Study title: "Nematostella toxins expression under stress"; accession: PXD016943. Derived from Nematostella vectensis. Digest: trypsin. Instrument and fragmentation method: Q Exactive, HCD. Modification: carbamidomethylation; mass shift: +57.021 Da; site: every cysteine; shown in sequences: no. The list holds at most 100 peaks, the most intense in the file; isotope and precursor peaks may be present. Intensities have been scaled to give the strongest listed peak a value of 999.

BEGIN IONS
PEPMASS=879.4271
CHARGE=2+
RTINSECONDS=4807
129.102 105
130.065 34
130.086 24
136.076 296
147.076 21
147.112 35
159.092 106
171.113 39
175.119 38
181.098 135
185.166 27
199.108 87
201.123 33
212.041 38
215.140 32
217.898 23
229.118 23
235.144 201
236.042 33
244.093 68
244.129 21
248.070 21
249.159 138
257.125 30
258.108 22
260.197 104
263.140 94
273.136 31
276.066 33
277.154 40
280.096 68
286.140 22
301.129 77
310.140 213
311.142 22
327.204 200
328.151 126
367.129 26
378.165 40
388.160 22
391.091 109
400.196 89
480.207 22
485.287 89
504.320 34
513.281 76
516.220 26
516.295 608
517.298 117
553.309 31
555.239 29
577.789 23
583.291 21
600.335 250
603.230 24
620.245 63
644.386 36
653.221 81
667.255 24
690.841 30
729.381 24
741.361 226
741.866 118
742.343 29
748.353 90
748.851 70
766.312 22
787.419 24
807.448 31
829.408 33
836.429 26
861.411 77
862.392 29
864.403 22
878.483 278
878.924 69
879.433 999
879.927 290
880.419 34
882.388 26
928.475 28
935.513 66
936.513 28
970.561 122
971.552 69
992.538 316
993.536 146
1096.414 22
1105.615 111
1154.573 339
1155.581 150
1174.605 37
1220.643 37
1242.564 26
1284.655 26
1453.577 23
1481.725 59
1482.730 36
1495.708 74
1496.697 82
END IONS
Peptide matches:
1) YVDCDIGGAYKPPFR: almost certain
Precursor error: +8.7 ppm
Bond coverage: 10 of 14
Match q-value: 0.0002
Neutral mass: 1756.840 Da
Order taken from the database: Y1-V2, G8-A9, P12-F14
Assignments:
y1	175.119
y4	516.295
y5	644.386
y6	807.448
y8	935.513
y9	992.538
y10	1105.615
y10 2+	553.309
y11	1220.643
y12 2+	690.841
y13	1495.708
y13 2+	748.353
b2	263.140
b3	378.165
b5	653.221
b6	766.312
b11	1242.564
a2	235.144
internal-DIG	286.140
internal-DCD	391.091
Imm-Y	136.076
y4 M+1	517.298
y13 2+ M+1	748.851
y8 M+1	936.513
y9 M+1	993.536